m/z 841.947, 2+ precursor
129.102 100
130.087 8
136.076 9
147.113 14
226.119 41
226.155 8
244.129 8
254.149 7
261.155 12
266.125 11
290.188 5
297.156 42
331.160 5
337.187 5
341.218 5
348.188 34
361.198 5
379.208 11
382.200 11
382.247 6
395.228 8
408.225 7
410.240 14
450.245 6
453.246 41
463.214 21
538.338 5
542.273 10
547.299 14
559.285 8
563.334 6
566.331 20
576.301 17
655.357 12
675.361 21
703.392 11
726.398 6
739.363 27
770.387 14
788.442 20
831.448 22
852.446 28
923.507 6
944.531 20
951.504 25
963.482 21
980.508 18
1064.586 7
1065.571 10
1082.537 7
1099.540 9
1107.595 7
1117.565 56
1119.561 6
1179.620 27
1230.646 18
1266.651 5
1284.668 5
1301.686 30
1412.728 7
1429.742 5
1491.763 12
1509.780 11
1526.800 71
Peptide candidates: {"[+57.0215]-VPQAIHQLYLDSNK": "90%"}
Calculated mass: 1681.8788 Da | Bond coverage: 13 of 13 | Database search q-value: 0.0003 | Protein match: Prolargin (Prelp, Q9JK53) | Residues: 236-249 | Measured neutral mass: 1681.879 Da | Stretches of unproven order: none
Assignments:
129.102 100 a(1)
130.087 8 y(1)-NH3
136.076 9 imm(Y)
147.113 14 y(1)
226.119 41 int(PQ)
226.155 8 a(2)
244.129 8 y(2)-NH3
254.149 7 b(2)
261.155 12 y(2)
266.125 11 int(HQ)
290.188 5 ?
297.156 42 int(PQA)
331.160 5 y(3)-NH3
337.187 5 ?
341.218 5 ?
348.188 34 y(3)
361.198 5 ?
379.208 11 int(IHQ)
382.200 11 ?
382.247 6 ?
395.228 8 ?
408.225 7 ?
410.240 14 int(PQAI)
450.245 6 int(QAIH)
453.246 41 b(4)
463.214 21 y(4)
538.338 5 a(5)
542.273 10 int(HQLY)
547.299 14 int(PQAIH)
559.285 8 y(9)(2+)
563.334 6 ?
566.331 20 b(5)
576.301 17 y(5)
655.357 12 ?
675.361 21 int(PQAIHQ)
703.392 11 b(6)
726.398 6 ?
739.363 27 y(6)
770.387 14 ?
788.442 20 ?
831.448 22 b(7)
852.446 28 y(7)
923.507 6 ?
944.531 20 b(8)
951.504 25 ?
963.482 21 y(8)-NH3
980.508 18 y(8)
1064.586 7 ?
1065.571 10 ?
1082.537 7 ?
1099.540 9 ?
1107.595 7 b(9)
1117.565 56 y(9)
1119.561 6 ?
1179.620 27 ?
1230.646 18 y(10)
1266.651 5 ?
1284.668 5 y(11)-NH3
1301.686 30 y(11)
1412.728 7 y(12)-NH3
1429.742 5 y(12)
1491.763 12 ?
1509.780 11 y(13)-NH3
1526.800 71 y(13)

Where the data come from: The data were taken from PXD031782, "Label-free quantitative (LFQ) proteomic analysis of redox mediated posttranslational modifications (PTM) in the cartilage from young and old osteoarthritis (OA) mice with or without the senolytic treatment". The origin of the sample is Mus musculus. The peptides come from proteins digested with trypsin. These spectra were measured on Q Exactive HF.